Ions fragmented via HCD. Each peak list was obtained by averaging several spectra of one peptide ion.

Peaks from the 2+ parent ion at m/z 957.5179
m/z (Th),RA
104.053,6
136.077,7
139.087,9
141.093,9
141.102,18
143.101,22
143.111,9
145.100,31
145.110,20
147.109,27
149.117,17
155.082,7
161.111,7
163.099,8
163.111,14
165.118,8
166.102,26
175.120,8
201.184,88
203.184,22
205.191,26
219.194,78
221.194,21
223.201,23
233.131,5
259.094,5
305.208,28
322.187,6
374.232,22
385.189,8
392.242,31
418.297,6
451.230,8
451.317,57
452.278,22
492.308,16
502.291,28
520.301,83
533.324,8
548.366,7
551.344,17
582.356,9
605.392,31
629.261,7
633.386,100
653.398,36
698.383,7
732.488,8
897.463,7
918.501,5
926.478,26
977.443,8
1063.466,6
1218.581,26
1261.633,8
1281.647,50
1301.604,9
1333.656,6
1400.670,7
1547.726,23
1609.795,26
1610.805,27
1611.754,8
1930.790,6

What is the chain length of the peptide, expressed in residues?
It contains 12 residues.

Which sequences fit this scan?
(+304.21)-SQLPGMVEDAMK(+304.21)
Confidence in the match: almost certain, 99%

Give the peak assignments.
y(1) = 451.317, y(2) = 582.356, y(3) = 653.398, y(5) = 897.463, y(9) = 1281.647, b(1) = 392.242, b(2) = 520.301, b(3) = 633.386, b(6) = 918.501, b(9) = 1261.633, b(2)-H2O = 502.291, a(2) = 492.308, a(3) = 605.392, PGMV internal = 385.189, PGMVED internal = 629.261, immonium M = 104.053, whole tag = 305.208

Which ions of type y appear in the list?
y1, y2, y3, y5 and y9.

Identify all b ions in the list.
b1, b2, b3, b6 and b9.

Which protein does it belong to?
S-(hydroxymethyl)glutathione dehydrogenase (frmA, P25437), residues 321 to 332.

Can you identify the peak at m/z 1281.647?
m/z 1281.647 is identified as y(9), representing the last 9 residues (PGMVEDAMK), charge 1+.